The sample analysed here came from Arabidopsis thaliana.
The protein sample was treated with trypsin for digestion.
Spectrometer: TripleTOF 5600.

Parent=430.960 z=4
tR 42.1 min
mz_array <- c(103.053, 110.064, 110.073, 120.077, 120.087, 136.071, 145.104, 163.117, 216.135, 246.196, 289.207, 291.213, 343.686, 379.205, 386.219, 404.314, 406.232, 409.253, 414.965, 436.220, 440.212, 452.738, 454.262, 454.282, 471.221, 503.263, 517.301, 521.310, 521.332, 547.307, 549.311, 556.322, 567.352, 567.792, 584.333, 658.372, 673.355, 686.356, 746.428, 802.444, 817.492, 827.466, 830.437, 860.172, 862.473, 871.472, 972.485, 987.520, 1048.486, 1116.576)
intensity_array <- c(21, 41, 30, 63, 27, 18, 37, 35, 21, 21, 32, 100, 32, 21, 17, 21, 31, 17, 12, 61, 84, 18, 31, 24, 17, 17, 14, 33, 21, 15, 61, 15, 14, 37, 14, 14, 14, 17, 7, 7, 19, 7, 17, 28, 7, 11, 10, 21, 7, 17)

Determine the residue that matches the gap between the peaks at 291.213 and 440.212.
The residue matching the gap of 148.999 is cysteine (C) with methylthio (MMTS) blocking, residue mass 148.997.

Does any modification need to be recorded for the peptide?
Yes, record an iTRAQ 4-plex tag on the N-terminus, oxidation on M10, methylthio (MMTS) blocking on C11 and an iTRAQ 4-plex tag on K12.

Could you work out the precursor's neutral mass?
Using (m/z − 1.00728) × 4, the mass is 1719.811 Da.

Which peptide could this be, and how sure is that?
  (+144.10)-AYGIHFATEM(+15.99)C(+45.99)K(+144.10) - 99%

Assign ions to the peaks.
  110.07 imm(H)
  120.08 imm(F)
  291.21 y1
  343.69 b5++
  379.21 b2
  436.22 b3
  440.21 y2
  452.74 b7++
  503.26 b8++
  549.31 b4
  567.79 b9++
  658.37 a5
  686.36 b5
  987.52 b8-H2O
  1116.58 b9-H2O

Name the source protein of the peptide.
Methylenetetrahydrofolate reductase (NADH) 1 (MTHFR1, Q9SE60), residues 261 to 272 (other genes whose proteins hold it: 1).

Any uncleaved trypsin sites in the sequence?
No, none.